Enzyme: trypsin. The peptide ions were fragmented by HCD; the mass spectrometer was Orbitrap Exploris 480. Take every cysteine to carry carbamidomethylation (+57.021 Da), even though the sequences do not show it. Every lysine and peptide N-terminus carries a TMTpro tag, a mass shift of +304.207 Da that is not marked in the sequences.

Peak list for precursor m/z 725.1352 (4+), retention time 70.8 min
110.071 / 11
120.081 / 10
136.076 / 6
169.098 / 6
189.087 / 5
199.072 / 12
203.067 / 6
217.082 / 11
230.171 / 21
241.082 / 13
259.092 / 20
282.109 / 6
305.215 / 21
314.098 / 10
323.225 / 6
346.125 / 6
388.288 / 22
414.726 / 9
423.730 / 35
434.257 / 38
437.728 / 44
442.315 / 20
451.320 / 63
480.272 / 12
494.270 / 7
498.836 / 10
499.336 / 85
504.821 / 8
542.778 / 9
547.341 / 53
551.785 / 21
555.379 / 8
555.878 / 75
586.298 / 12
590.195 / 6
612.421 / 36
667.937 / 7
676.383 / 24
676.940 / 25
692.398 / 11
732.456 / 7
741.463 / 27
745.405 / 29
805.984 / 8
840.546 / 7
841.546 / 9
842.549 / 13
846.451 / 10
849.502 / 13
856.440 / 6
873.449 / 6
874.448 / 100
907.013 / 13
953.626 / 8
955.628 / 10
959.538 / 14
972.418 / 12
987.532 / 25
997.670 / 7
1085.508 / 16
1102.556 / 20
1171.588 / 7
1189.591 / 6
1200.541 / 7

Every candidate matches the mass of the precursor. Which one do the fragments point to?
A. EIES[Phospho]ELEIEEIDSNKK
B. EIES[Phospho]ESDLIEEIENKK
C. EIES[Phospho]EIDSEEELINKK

C
Ion types: b and y; matched: 10 for A, 9 for B and 17 for C.

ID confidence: near certain, 99%
Matched peaks: 451.32 = y1, 442.32 = y2++, 997.67 = y3, 499.34 = y3++, 555.88 = y4++, 612.42 = y5++, 676.94 = y6++, 741.46 = y7++, 805.98 = y8++, 849.50 = y9++, 907.01 = y10++, 434.26 = b1, 547.34 = b2, 676.38 = b3, 972.42 = b5, 1085.51 = b6, 1200.54 = b7, 667.94 = y6-H2O++, 732.46 = y7-H2O++, 745.41 = b4-H3PO4, 874.45 = b5-H3PO4, 987.53 = b6-H3PO4, 1102.56 = b7-H3PO4, 1189.59 = b8-H3PO4, 189.09 = internal-SE-CO, 199.07 = internal-SE-H2O, 203.07 = internal-DS, 217.08 = internal-SE, 241.08 = internal-EE-H2O, 259.09 = internal-EE, 346.13 = internal-SEE, 305.22 = intact tag